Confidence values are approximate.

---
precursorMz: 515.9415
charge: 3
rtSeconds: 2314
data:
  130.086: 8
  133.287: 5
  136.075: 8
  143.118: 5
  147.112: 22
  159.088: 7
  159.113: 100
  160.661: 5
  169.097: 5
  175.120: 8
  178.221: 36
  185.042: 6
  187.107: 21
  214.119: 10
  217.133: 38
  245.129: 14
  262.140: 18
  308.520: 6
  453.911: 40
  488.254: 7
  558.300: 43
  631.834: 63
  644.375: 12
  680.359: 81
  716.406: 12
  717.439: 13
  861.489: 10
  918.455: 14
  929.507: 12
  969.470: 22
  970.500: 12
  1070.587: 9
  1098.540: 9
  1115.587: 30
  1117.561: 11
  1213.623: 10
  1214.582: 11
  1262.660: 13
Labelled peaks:
y1 +K 147.112
y2 +D 262.140
y8 929.507
y9 +W 1115.587
y9++ 558.300
y10 +F 1262.660
y10++ 631.834
y11++ +P 680.359
b2 +SV 187.107
y1-NH3 130.086
y9-NH3 1098.540
b2-H2O 169.097
a2 159.113
internal PF-CO 217.133
internal PF 245.129
Possible peptides:
1) SVPFWERPATLDK, 0.99
PTMs: none; Theoretical neutral mass: 1544.7987 Da; Precursor mass error: +2.5 ppm; Bonds covered: 6 of 12; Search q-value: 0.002; Source protein: Uncharacterized protein (I4F81_011274, A0ACC3CG85); Protein positions: 52-64; Precursor neutral mass: 1544.803 Da; Residues whose order the peaks leave open: S1-V2, E6-L11

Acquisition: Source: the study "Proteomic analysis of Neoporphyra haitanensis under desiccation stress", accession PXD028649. The sample was taken from Pyropia haitanensis. The sample: material: thalli; treatment: desiccation to 5% relative water content. Protein digestion was performed with trypsin. Run on Orbitrap Fusion Lumos, fragmented with HCD.